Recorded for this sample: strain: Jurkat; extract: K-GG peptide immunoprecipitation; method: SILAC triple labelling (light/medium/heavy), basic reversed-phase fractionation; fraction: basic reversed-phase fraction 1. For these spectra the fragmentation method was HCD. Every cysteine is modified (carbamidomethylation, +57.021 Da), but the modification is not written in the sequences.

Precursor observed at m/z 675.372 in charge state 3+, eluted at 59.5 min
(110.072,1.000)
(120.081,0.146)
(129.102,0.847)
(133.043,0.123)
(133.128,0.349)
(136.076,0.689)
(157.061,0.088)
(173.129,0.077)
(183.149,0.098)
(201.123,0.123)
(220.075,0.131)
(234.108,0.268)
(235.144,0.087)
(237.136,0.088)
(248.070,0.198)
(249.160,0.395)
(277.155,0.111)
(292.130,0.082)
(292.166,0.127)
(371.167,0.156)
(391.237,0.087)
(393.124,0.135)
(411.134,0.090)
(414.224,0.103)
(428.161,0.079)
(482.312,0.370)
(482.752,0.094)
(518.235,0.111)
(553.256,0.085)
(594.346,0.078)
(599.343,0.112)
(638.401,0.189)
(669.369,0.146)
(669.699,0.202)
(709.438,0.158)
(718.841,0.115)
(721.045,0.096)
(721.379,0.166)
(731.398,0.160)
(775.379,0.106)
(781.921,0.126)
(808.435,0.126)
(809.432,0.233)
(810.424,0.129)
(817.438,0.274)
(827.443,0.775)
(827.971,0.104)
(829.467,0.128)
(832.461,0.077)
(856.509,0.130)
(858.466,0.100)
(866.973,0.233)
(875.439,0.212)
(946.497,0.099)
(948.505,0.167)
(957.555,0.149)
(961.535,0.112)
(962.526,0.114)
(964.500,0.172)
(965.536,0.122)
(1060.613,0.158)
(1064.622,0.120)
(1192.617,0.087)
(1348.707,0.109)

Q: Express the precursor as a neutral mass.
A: 2023.094 Da; that is (m/z − 1.00728) times 3.

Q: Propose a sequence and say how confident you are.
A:
1) KYVATLGVEVHPLVFHTN | 99%

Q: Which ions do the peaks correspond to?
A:
110.072 H immonium
120.081 F immonium
136.076 Y immonium
234.108 y2
237.136 internal VH
292.166 b2
371.167 y3
391.237 b3
414.224 y7++
482.752 y8++
518.235 y4
669.369 precursor-H2O+++
669.699 precursor-NH3+++
731.398 y13++
781.921 y14++
808.435 y15-H2O++
809.432 y7-H2O
817.438 y15++
827.443 y7
858.466 y16-NH3++
866.973 y16++
946.497 y8-H2O
948.505 y17++
961.535 b9
964.500 y8
1060.613 b10
1192.617 y10
1348.707 y12

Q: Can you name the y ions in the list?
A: y2, y3, y4, y7, y8, y10, y12, y13, y14, y15, y16 and y17.

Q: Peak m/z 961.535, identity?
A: m/z 961.535 corresponds to b9, i.e. the first 9 residues (KYVATLGVE), charge 1+.

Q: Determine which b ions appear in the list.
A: b2, b3, b9 and b10.

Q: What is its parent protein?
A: GTP-binding nuclear protein Ran (RAN, P62826), residues 38 to 55.